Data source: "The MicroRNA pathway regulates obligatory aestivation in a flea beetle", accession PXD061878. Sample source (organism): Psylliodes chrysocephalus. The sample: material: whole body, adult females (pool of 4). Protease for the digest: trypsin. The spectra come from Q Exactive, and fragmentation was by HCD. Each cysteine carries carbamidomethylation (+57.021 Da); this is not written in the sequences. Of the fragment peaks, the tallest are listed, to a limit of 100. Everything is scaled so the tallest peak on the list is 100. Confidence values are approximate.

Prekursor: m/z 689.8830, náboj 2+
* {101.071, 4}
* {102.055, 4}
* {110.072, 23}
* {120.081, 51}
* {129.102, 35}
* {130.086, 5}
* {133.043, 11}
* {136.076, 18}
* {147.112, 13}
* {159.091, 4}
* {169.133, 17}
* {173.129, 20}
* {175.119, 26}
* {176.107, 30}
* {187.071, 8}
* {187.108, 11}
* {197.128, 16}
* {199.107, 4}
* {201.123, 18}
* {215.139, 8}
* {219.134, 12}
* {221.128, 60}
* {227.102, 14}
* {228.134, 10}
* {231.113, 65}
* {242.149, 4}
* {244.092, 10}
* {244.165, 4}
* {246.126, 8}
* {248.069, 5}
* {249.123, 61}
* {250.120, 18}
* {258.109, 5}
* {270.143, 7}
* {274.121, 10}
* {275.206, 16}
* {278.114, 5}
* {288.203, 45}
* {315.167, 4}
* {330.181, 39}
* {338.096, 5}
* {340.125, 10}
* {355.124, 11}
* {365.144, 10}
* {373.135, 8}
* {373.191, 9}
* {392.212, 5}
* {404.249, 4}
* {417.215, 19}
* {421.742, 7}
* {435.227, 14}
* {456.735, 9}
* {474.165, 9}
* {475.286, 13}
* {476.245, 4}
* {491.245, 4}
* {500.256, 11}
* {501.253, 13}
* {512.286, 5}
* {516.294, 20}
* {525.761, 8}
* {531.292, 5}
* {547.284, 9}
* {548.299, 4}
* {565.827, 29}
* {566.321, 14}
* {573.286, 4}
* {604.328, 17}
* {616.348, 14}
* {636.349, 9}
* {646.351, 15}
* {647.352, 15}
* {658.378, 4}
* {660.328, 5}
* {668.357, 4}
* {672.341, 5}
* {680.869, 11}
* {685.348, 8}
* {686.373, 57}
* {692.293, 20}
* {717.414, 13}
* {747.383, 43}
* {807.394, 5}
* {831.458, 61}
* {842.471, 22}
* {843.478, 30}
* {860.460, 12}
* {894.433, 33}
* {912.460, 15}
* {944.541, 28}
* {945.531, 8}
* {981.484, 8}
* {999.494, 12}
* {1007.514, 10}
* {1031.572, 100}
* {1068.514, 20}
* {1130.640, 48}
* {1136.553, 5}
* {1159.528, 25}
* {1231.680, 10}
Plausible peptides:
#1 FTVSINIEAEKK (prob. 0.99)
PTMs: none
Formula: C62H103N15O20
Theoretical neutral mass: 1377.7504 Da
Error: +0.8 ppm
Intensity explained: 49%
Protein's organism: Psylliodes chrysocephalus
Order taken from the database: none
Peaks accounted for:
1031.572 y9
231.113 b2-H2O
831.458 y7
249.123 b2
221.128 a2
120.081 imm(F)
1130.640 y10
330.181 b3-H2O
129.102 y1-H2O
565.827 y10++
944.541 y8
173.129 int. TV-CO
516.294 y9++
417.215 b4-H2O
201.123 int. TV
604.328 y5
275.206 y2
616.348 y11++
435.227 b4
717.414 y6
475.286 y4
147.112 y1
680.869 prec-H2O++
187.108 int. VS
228.134 int. IN
1231.680 y11
130.086 y1-NH3
404.249 y3
548.299 b5
315.167 int. SIN
102.055 imm(E)